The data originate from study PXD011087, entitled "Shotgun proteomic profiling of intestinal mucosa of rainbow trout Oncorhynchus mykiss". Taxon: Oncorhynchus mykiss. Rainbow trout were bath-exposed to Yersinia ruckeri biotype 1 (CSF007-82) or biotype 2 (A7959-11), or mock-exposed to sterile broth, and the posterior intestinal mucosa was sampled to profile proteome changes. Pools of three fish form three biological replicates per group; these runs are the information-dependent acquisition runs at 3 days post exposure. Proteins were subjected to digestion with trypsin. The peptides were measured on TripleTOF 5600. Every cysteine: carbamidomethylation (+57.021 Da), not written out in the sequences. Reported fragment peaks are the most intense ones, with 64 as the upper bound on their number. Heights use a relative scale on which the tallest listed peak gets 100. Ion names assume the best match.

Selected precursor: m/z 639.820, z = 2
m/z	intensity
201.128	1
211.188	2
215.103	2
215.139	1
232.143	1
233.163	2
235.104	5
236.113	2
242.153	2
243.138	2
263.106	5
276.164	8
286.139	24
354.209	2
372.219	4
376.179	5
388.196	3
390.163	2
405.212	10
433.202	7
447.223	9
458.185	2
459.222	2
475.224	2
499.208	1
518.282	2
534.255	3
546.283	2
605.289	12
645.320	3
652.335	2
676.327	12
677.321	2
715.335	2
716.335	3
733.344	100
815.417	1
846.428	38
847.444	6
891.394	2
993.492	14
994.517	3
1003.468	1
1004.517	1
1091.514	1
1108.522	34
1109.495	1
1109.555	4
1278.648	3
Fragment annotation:
* 276.164 = y2 +TR
* 405.212 = y3 +E
* 534.255 = y4 +E
* 605.289 = y5 +A
* 676.327 = y6 +A
* 733.344 = y7 +G
* 846.428 = y8 +L
* 993.492 = y9 +F
* 1108.522 = y10 +D
* 286.139 = b3 +AVD
* 433.202 = b4 +F
* 546.283 = b5 +L
* 1003.468 = b10
* 715.335 = y7-H2O
* 716.335 = y7-NH3
* 1091.514 = y10-NH3
* 215.103 = VD internal
Proposed sequence: AVDFLGAAEETR
Match confidence: 0.99
Molecular formula: C55H87N15O20
Monoisotopic mass: 1277.6252 Da
Bond coverage: 9 of 11
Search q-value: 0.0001